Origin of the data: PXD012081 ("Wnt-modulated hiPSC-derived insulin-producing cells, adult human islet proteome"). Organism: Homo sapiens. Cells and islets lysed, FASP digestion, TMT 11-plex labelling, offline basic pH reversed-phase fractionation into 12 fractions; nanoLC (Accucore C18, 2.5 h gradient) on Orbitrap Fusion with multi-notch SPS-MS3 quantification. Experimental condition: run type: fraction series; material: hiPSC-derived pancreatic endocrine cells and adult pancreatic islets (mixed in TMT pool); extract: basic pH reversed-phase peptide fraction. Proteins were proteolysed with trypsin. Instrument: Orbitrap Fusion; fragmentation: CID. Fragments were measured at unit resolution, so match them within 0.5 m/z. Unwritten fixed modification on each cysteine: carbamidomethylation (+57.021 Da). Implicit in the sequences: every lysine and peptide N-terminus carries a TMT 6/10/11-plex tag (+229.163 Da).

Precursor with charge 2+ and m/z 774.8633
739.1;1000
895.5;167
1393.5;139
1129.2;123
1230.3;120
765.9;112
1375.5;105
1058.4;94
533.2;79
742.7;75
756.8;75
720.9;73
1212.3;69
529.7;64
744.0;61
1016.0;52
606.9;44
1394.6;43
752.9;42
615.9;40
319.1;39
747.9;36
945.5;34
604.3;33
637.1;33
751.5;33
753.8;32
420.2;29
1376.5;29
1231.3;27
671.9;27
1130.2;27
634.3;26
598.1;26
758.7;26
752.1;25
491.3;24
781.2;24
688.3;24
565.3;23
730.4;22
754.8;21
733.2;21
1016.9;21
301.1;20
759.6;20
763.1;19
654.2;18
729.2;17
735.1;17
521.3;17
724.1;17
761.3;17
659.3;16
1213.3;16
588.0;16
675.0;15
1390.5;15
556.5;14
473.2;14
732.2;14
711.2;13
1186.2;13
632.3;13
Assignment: STDTFNYATYH [confident, 99%]
Mods: only the fixed ones; Chemical formula: C67[13C]4H98N15[15N]O23; Theoretical neutral mass: 1547.7095 Da; Error: +1.6 ppm; Matched intensity: 34%; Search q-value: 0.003; Measured neutral mass: 1547.712 Da; Cleavage: one end was not made by the enzyme; Order not fixed by the main ion series: S1-D3
Matched peaks: y2-H2O+ = 301.1, y2+ = 319.1, y3+ = 420.2, y4+ = 491.3, b3+ = 533.2, b4+ = 634.3, p-H2O++ = 765.9, b5+ = 781.2, b6+ = 895.5, b7+ = 1058.4, b8+ = 1129.2, b8+ 13C = 1130.2, b9+ = 1230.3, b9+ 13C = 1231.3, b10-H2O+ = 1375.5, b10+ = 1393.5, b10+ 13C = 1394.6